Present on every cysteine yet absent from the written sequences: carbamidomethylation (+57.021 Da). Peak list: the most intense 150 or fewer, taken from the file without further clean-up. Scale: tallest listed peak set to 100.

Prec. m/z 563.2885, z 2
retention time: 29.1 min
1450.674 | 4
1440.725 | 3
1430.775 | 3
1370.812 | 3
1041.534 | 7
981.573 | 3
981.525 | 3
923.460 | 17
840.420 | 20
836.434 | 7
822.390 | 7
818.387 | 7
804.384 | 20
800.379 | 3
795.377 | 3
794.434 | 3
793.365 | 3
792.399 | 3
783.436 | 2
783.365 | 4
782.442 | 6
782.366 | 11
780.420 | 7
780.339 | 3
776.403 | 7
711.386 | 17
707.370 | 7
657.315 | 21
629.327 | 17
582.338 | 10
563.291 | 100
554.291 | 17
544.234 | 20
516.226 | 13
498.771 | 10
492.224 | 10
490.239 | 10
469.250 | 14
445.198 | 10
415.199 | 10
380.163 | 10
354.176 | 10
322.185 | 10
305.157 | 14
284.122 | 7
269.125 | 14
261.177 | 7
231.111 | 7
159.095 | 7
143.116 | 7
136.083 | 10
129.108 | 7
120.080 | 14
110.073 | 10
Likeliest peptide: EREELFFR
Chance of being right: 99%
Lower-ranked matches: n/a
Formula: C51H76N14O15 | Calculated monoisotopic mass: 1124.5615 Da | Mass error: +0.9 ppm | Bonds covered: 6 of 7 | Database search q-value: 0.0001 | Source protein: Phospholipid-transporting ATPase (ATP11A, A0A5F9D9P4) | Residues: 391-398 | Species: Oryctolagus cuniculus | Order taken from the database: F7-R8
Peak annotations: 322.185: y(2), 469.250: y(3), 582.338: y(4), 711.386: y(5), 840.420: y(6), 498.771: y(7)^2, 415.199: b(3), 544.234: b(4), 657.315: b(5), 804.384: b(6), 305.157: y(2)-17, 269.125: b(2)-17, 554.291: prec-18^2, 120.080: F immonium

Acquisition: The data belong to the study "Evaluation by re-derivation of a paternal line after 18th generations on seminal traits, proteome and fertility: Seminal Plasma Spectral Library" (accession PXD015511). Taxonomy: Oryctolagus cuniculus. The sample: strain: paternal line R; material: seminal plasma; extract: 1D SDS-PAGE gel slices, in-gel trypsin digest. The digest was prepared with trypsin. Tandem mass spectra were obtained on TripleTOF 5600.